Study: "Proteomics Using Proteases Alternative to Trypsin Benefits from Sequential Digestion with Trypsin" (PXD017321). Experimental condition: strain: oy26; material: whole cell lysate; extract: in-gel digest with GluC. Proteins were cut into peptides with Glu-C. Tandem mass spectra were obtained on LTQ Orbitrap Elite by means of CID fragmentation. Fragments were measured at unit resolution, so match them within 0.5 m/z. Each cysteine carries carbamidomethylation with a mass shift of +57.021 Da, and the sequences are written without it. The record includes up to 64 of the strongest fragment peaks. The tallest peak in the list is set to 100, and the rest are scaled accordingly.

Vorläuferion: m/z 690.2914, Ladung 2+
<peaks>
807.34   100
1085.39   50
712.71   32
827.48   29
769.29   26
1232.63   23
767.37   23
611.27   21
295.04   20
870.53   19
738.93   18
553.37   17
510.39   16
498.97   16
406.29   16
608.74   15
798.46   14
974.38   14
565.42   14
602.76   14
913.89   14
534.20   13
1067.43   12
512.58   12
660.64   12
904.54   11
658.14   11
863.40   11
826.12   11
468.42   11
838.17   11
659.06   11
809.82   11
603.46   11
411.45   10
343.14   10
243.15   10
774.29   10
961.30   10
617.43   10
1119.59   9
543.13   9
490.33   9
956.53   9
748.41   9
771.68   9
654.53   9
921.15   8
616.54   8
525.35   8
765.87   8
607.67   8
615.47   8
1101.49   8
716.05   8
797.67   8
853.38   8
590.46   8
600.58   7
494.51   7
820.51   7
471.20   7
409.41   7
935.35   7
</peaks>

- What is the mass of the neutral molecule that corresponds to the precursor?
  From (m/z − 1.00728) × 2 we get 1378.568 Da.

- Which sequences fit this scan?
  1) NQYFDTTSGAFE	0.99

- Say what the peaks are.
  - 243.15: b2
- 295.04: y2
- 406.29: b3
- 510.39: y5
- 525.35: a4
- 553.37: b4
- 611.27: y6
- 712.71: y7
- 769.29: b6
- 827.48: y8
- 853.38: b7-NH3
- 870.53: b7
- 956.53: y9-H2O
- 974.38: y9
- 1067.43: b10-H2O
- 1085.39: b10
- 1119.59: y10-H2O
- 1232.63: b11

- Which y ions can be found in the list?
  y2, y5, y6, y7, y8 and y9.

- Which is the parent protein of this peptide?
  Uncharacterized calcium-binding protein C800.10c (SPBC800.10c, Q9HGL2), residues 1022 to 1033.

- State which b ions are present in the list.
  b2, b3, b4, b6, b7, b10 and b11.

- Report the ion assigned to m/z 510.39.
  The ion at m/z 510.39 is y5, corresponding to the last 5 residues (SGAFE), charge 1+.